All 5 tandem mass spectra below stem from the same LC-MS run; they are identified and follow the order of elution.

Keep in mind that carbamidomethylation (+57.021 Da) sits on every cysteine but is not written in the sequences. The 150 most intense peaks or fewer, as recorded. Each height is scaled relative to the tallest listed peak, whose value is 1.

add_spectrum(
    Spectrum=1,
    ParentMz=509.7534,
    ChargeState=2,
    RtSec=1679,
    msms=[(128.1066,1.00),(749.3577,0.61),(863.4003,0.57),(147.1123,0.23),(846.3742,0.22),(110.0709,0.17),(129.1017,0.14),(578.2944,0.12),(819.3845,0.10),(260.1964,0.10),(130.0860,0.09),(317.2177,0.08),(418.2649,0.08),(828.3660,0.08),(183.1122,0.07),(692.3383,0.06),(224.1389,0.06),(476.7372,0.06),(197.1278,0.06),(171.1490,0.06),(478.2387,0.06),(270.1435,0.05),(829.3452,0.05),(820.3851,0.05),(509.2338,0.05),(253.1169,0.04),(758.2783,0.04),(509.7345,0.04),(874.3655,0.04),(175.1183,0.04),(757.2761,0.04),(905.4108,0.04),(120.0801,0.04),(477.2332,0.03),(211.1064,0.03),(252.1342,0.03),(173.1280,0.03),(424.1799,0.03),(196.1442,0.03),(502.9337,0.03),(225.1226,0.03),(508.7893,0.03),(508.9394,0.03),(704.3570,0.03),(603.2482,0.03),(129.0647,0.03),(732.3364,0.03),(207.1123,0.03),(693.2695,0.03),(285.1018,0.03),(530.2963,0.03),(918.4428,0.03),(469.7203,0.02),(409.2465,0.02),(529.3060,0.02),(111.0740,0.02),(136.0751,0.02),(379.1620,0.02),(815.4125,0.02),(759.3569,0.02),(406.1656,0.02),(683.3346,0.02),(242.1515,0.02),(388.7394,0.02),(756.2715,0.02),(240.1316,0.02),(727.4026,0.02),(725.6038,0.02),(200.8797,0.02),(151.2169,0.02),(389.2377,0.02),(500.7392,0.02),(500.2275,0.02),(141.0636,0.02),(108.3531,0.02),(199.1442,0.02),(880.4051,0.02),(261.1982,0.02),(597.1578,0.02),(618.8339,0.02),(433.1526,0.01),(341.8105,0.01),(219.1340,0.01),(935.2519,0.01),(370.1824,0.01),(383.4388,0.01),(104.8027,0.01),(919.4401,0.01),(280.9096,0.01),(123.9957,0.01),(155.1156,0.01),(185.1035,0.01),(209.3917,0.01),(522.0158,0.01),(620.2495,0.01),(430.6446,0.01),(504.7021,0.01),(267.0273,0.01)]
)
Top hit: [Acetyl]-INGNCTGIK (confident, 99%)
Molecular formula: C41H71N13O15S; Residues whose order the peaks leave open: none
Peaks accounted for: a1 (128.1066) | y1-18 (129.1017) | y1-17 (130.0860) | y1 (147.1123) | a2 (242.1515) | b2-18 (252.1342) | b2-17 (253.1169) | y2 (260.1964) | y2 M+1 (261.1982) | b2 (270.1435) | y3 (317.2177) | y4 (418.2649) | b4-17 (424.1799) | y5 (578.2944) | y6 (692.3383) | y7-17 (732.3364) | y7 (749.3577) | y8-17 (846.3742) | y8 (863.4003)

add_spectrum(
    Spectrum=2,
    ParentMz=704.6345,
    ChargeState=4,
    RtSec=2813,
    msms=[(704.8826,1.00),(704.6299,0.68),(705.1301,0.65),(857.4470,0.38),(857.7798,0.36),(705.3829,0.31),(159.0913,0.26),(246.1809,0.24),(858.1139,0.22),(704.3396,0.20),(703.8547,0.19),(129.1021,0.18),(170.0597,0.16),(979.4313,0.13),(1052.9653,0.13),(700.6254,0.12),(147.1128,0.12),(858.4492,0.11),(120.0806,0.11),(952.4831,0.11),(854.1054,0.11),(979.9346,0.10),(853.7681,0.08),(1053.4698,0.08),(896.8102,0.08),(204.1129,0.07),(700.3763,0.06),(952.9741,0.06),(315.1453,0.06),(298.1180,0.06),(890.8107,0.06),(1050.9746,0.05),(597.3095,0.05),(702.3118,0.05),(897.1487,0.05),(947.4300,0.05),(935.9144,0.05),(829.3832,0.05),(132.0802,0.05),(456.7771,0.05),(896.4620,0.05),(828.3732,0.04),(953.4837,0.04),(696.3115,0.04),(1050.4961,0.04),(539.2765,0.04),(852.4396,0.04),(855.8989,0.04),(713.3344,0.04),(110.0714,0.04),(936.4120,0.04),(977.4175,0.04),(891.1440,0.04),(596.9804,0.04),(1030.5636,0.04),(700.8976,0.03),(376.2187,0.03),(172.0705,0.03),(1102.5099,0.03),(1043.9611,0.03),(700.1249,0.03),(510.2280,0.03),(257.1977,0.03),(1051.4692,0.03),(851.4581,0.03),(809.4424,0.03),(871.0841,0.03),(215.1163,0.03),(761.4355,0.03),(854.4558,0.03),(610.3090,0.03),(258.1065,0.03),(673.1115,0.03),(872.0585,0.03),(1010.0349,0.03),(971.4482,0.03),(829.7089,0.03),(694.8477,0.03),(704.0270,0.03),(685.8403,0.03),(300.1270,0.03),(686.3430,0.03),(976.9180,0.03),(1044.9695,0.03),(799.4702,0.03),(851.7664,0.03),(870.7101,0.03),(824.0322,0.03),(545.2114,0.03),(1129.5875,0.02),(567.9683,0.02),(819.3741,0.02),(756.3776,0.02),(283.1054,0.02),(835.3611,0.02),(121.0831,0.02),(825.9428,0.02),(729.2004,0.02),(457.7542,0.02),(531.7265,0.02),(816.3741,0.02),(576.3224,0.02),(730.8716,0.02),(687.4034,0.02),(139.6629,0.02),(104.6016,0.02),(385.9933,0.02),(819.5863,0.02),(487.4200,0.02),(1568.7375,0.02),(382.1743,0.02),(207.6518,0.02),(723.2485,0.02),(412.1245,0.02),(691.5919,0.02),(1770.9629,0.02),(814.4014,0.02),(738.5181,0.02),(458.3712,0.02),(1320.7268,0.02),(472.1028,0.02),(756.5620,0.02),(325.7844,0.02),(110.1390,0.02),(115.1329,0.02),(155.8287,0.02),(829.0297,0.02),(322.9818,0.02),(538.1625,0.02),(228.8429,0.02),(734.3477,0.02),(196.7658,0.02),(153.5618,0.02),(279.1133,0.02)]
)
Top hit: KKKEEGVIDSSDKEIVAEAERLDVK (probable, 90%)
Molecular formula: C120H207N33O44; Organism: Homo sapiens; Residues whose order the peaks leave open: K3-V7, S11-V16, A17-D23
Peaks accounted for: b2^2 (129.1021) | y1 (147.1128) | y2 (246.1809) | b2 (257.1977) | b8^2 (456.7771) | y15^3 (567.9683) | y16^3 (596.9804) | y16^3 M+1 (597.3095) | precursor-18^4 (700.1249) | precursor-17^4 (700.3763) | precursor-17^4 M+1 (700.6254) | precursor^4 (704.6299) | precursor^4 M+1 (704.8826) | precursor^4 M+2 (705.1301) | precursor^4 M+3 (705.3829) | b7 (799.4702) | y15^2 (851.4581) | y23^3 (853.7681) | y23^3 M+1 (854.1054) | b23^3 (857.4470) | b23^3 M+1 (857.7798) | b23^3 M+2 (858.1139) | b23^3 M+3 (858.4492) | y24^3 (896.4620) | y17^2 (952.4831) | y9 (1030.5636)

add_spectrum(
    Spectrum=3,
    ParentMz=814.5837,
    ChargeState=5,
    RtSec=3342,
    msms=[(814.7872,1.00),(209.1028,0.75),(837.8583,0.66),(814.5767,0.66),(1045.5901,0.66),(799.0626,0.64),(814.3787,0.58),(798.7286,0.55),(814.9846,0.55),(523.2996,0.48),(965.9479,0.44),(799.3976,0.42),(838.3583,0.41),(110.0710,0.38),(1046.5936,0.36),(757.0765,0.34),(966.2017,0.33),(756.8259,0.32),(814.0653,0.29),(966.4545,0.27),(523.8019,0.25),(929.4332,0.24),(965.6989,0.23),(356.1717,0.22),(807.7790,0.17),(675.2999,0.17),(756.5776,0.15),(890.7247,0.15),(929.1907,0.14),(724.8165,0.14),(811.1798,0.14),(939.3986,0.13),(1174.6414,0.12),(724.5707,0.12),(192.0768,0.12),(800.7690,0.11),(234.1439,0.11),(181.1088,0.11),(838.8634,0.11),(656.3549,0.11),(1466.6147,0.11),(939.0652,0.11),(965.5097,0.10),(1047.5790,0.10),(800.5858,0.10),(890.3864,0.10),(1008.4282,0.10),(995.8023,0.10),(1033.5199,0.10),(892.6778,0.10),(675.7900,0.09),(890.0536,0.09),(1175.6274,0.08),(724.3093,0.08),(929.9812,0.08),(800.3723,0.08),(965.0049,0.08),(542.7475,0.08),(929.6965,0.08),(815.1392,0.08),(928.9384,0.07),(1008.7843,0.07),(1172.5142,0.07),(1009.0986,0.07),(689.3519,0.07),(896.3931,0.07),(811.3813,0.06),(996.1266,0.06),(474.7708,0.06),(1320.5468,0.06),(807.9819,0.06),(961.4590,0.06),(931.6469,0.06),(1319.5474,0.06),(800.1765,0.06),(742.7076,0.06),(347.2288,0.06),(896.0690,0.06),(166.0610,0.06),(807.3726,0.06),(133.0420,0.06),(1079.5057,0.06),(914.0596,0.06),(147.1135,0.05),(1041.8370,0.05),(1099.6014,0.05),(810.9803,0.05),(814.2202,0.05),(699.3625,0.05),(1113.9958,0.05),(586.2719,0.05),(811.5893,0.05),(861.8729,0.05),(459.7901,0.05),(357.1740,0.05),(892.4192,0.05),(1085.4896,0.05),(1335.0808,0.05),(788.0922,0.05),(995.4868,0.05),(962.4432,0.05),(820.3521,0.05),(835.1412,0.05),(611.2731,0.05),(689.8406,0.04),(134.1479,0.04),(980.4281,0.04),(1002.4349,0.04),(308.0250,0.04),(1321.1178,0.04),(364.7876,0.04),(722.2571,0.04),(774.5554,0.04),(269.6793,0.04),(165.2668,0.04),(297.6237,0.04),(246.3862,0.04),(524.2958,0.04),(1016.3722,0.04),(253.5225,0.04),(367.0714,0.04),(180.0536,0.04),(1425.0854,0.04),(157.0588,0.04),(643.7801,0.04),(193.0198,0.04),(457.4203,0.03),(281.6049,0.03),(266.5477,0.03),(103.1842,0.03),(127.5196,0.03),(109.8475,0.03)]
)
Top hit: AHFFTQGSAHSDTTADPACHASSSLTAHEPPLLYDLSK selected as M+1 (probable, 90%)
Molecular formula: C177H263N49O60S; Organism: Homo sapiens; Residues whose order the peaks leave open: F4-H10, T13-D16, P17-A18, A21-T26, P31-D35
Peaks accounted for: imm. H (110.0710) | imm. C(cam) (133.0420) | y1 (147.1135) | a2 (181.1088) | b2 (209.1028) | y2 (234.1439) | y3 (347.2288) | b3 (356.1717) | b3 M+1 (357.1740) | y8^2 (474.7708) | y9^2 (523.2996) | y9^2 M+1 (523.8019) | b10^2 (542.7475) | b11^2 (586.2719) | b12^2 (643.7801) | y11^2 (656.3549) | y19^3 (689.3519) | y20^3 (742.7076) | y22^3 (798.7286) | y22^3 M+1 (799.0626) | y22^3 M+2 (799.3976) | y37^5 (800.1765) | y37^5 M+1 (800.3723) | precursor-17^5 (810.9803) | precursor-17^5 M+1 (811.1798) | precursor-17^5 M+2 (811.3813) | precursor-17^5 M+3 (811.5893) | precursor^5 (814.3787) | precursor^5 M+1 (814.5767) | b16^2 (837.8583) | b16^2 M+1 (838.3583) | b16^2 M+2 (838.8634) | b26^3 (896.0690) | b9-18 (929.4332) | y18^2 (965.0049) | y18^2 M+1 (965.5097) | y28^3 (995.4868) | b29^3 (1008.4282) | y19^2 (1033.5199) | y9 (1045.5901) | y9 M+1 (1046.5936) | y10 (1174.6414) | b26-17^2 (1335.0808)

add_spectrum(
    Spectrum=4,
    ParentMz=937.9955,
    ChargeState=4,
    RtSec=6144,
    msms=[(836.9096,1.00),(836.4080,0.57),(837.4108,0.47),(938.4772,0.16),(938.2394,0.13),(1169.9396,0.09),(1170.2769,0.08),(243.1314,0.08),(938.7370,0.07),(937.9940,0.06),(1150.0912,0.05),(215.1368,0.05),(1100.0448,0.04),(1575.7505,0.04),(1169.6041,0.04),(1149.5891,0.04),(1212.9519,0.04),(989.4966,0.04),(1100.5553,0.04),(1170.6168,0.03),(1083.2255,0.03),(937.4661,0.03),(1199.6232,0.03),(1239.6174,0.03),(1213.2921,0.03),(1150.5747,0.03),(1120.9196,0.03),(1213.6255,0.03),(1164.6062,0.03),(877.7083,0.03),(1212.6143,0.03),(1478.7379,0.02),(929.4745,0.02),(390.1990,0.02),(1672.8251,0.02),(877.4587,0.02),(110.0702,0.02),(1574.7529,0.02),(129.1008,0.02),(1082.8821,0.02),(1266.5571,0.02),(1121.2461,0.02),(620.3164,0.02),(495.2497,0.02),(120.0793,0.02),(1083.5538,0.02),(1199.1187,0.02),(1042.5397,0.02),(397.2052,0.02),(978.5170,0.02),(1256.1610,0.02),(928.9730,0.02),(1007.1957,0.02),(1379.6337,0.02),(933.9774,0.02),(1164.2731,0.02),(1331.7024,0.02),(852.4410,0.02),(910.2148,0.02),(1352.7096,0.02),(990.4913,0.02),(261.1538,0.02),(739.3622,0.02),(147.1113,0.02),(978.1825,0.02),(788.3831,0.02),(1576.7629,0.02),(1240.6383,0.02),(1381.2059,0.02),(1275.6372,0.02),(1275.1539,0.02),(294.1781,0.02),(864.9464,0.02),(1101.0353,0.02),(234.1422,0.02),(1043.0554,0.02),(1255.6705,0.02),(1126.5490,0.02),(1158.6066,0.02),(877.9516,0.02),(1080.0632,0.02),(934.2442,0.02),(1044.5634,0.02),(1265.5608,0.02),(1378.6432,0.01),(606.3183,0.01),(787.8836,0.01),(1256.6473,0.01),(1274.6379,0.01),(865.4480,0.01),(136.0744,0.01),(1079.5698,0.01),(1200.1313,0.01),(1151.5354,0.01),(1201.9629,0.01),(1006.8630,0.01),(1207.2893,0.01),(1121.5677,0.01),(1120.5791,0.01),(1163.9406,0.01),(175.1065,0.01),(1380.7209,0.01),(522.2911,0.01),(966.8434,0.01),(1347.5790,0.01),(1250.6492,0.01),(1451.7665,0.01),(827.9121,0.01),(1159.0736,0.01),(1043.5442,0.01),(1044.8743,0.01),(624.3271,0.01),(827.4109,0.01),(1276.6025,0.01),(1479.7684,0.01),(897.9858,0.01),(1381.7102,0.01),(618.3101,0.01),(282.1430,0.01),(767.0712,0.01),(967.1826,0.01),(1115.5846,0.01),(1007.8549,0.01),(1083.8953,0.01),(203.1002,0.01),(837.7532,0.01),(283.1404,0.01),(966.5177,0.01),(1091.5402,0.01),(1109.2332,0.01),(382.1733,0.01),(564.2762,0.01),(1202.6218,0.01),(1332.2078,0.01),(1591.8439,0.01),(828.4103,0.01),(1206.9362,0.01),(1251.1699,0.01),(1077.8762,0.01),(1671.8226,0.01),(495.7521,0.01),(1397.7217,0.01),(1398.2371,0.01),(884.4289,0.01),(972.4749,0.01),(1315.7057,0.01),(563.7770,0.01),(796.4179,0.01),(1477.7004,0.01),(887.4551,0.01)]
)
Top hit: IEFLDLSHNGLLVVDNLQHLYNLVHLDLSYNK (confident, 99%)
Molecular formula: C172H266N44O50; Organism: Homo sapiens; Residues whose order the peaks leave open: S7-H8, N9-G10, N16-L17, L23-V24, L28-S29
Peaks accounted for: imm. H (110.0702) | imm. F (120.0793) | y1-18 (129.1008) | imm. Y (136.0744) | y1 (147.1113) | a2 (215.1368) | b2 (243.1314) | y2 (261.1538) | b3 (390.1990) | y8^2 (495.2497) | y8^2 M+1 (495.7521) | b10^2 (563.7770) | b10^2 M+1 (564.2762) | y5-18 (606.3183) | b5 (618.3101) | b11^2 (620.3164) | y5 (624.3271) | y6 (739.3622) | y13^2 (796.4179) | y7 (852.4410) | y14^2 (864.9464) | y14^2 M+1 (865.4480) | y30^4 (877.4587) | y30^4 M+1 (877.7083) | y30^4 M+2 (877.9516) | y15^2 (928.9730) | y15^2 M+1 (929.4745) | precursor^4 (937.9940) | precursor^4 M+1 (938.2394) | b25^3 (966.5177) | b25^3 M+1 (966.8434) | b25^3 M+2 (967.1826) | y8-17 (972.4749) | y8 (989.4966) | y8 M+1 (990.4913) | y26^3 (1006.8630) | y26^3 M+1 (1007.1957) | y17^2 (1042.5397) | y27^3 (1044.5634) | b19^2 (1079.5698) | b19^2 M+1 (1080.0632) | y28^3 (1082.8821) | y28^3 M+1 (1083.2255) | y28^3 M+2 (1083.5538) | y28^3 M+3 (1083.8953) | y18-17^2 (1091.5402) | y18^2 (1100.0448) | y18^2 M+1 (1100.5553) | b29^3 (1109.2332) | y29^3 (1120.5791) | y29^3 M+1 (1120.9196) | y29^3 M+2 (1121.2461) | b10 (1126.5490) | y19^2 (1149.5891) | y19^2 M+1 (1150.0912) | y30^3 (1169.6041) | y30^3 M+1 (1169.9396) | y30^3 M+2 (1170.2769) | y30^3 M+3 (1170.6168) | y20^2 (1199.1187) | y20^2 M+1 (1199.6232) | y20^2 M+2 (1200.1313) | y31^3 (1212.6143) | y31^3 M+1 (1212.9519) | y31^3 M+2 (1213.2921) | y31^3 M+3 (1213.6255) | b11 (1239.6174) | y21^2 (1255.6705) | b22^2 (1274.6379) | y11 (1315.7057) | y23-18^2 (1331.7024) | y23-18^2 M+1 (1332.2078) | b12 (1352.7096) | b24^2 (1380.7209) | y24^2 (1397.7217) | b13 (1451.7665) | y12 (1478.7379) | y13 (1591.8439)

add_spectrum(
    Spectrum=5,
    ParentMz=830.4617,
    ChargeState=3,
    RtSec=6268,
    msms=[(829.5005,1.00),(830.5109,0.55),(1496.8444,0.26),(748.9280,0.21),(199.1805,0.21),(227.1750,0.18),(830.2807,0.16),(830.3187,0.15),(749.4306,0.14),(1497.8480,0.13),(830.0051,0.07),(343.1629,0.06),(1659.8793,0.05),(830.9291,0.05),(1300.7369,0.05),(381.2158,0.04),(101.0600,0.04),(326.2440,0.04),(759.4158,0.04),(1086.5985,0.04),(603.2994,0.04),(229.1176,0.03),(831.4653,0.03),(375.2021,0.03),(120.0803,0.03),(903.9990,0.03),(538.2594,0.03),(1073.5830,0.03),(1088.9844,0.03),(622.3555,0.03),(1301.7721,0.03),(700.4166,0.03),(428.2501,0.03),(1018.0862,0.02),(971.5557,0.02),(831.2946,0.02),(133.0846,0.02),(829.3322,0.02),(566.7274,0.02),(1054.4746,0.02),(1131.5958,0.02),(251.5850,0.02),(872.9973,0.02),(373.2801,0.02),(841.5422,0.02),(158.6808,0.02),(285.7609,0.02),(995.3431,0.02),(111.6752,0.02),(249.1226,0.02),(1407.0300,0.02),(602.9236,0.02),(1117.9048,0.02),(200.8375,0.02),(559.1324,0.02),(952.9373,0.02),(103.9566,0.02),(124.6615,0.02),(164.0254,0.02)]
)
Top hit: IIVEN[Deamidated]LFYPVTLDVLHQIFSK (probable, 85%); alternatively IIVENLFYPVTLDVLHQIFSK selected as M+1 (unlikely, 10%)
Molecular formula: C120H185N25O32; Organism: Homo sapiens; Residues whose order the peaks leave open: E4-L6, F7-Y8, P9-V10, T11-L12, V14-L15, Q17-I18, F19-K21
Peaks accounted for (first sequence): imm. F (120.0803) | a2 (199.1805) | b2 (227.1750) | int(VE) (229.1176) | b3 (326.2440) | y3 (381.2158) | y5 (622.3555) | y13^2 (748.9280) | y13^2 M+1 (749.4306) | y6 (759.4158) | y15^2 (903.9990) | y8 (971.5557) | y18-18^2 (1073.5830) | y9 (1086.5985) | y11 (1300.7369) | y13 (1496.8444) | y13 M+1 (1497.8480)

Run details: Source species: Homo sapiens. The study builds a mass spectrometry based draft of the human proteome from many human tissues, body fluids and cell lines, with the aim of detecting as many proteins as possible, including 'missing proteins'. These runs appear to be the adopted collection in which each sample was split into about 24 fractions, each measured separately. Digestion enzyme: trypsin. Precursor fragmentation: HCD.